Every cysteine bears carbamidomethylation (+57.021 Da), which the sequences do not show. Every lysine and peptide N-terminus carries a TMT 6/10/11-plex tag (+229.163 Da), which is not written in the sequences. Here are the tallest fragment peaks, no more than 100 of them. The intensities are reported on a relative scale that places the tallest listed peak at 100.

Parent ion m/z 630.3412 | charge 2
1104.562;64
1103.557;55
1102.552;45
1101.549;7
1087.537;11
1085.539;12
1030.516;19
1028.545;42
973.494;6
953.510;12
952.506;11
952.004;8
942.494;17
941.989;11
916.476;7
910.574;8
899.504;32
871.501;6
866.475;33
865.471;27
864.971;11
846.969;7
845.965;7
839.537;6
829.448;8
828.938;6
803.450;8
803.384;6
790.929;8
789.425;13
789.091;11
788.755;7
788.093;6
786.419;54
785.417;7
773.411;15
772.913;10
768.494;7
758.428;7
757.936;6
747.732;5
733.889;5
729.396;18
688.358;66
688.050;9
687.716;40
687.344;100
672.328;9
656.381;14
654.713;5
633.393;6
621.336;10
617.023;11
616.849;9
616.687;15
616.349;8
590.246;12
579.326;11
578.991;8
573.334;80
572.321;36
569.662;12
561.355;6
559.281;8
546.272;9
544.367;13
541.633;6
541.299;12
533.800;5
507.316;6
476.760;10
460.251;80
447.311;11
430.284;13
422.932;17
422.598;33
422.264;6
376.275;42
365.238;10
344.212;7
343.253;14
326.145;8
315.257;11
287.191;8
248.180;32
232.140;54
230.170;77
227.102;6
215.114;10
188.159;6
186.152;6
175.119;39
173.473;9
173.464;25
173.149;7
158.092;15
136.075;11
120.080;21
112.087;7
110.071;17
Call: GGLDDVLEGR
Match confidence: 0.99
Molecular formula: C50[13C]4H91N14[15N]O19 | Monoisotopic mass: 1258.6720 Da | Error: -3.3 ppm | Bonds covered: 9 of 9 | Protein's organism: Chaetomium thermophilum | Order not shown by the fragments: none
Annotated peaks: 112.087 [immonium R-17], 158.092 [y1-17], 175.119 [y1], 215.114 [y2-17], 230.170 [intact tag], 232.140 [y2], 287.191 [b1], 344.212 [b2], 572.321 [b4], 573.334 [y5], 621.336 [prec-18^2], 687.344 [b5], 688.358 [y6], 758.428 [a6], 786.419 [b6], 803.384 [y7], 871.501 [a7], 899.504 [b7], 916.476 [y8], 973.494 [y9], 1028.545 [b8]

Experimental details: Taxonomy: Thermochaetoides thermophila. The sample: strain: CGMCC 3.17990; material: mycelium; medium: CCM medium; time: 3 days growth; temperature: 30, 50 and 55 °C mixed in one TMT set; fraction: 5. Protease: trypsin. Instrument used: Q Exactive Plus. Fragmentation used: HCD.